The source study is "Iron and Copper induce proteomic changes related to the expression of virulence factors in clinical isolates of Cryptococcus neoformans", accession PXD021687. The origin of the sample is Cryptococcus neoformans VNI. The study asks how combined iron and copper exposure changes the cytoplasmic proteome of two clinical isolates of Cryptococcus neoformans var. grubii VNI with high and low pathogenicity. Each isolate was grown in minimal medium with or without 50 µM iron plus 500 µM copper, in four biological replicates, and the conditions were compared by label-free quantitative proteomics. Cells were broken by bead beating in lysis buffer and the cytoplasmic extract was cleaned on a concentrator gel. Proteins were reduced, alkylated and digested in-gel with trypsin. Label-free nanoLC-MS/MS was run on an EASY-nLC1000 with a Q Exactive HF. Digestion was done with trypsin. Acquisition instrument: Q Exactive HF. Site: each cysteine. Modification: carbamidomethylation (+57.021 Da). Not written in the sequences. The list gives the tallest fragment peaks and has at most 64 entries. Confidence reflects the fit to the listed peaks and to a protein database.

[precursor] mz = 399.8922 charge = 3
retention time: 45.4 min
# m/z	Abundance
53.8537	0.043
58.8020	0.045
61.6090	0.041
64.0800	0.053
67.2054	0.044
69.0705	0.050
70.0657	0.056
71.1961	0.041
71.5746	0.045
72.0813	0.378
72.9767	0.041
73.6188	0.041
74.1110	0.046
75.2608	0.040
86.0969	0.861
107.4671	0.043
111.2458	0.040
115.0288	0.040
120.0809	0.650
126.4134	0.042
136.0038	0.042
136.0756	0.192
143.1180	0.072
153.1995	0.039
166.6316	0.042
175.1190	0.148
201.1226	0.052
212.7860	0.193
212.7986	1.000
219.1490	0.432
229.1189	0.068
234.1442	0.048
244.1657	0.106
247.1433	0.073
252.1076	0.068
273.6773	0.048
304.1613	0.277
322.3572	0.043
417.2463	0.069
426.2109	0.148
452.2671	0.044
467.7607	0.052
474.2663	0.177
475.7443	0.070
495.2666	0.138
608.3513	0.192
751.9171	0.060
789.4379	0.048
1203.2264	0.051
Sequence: FVETIINHPK (0.90)
Mods: none
Share of listed intensity explained: 47%
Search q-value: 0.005
Residues whose order the peaks leave open: F1-V2, E3-I5, N7-H8, P9-K10
Marked peaks: immonium P at 70.0657 | immonium V at 72.0813 | immonium L/I at 86.0969 | immonium F at 120.0809 | int. VE-CO at 201.1226 | a2+ at 219.1490 | int. VE at 229.1189 | y2+ at 244.1657 | b2+ at 247.1433 | int. NH at 252.1076 | y8-NH3++ at 467.7607 | y4+ at 495.2666 | y5+ at 608.3513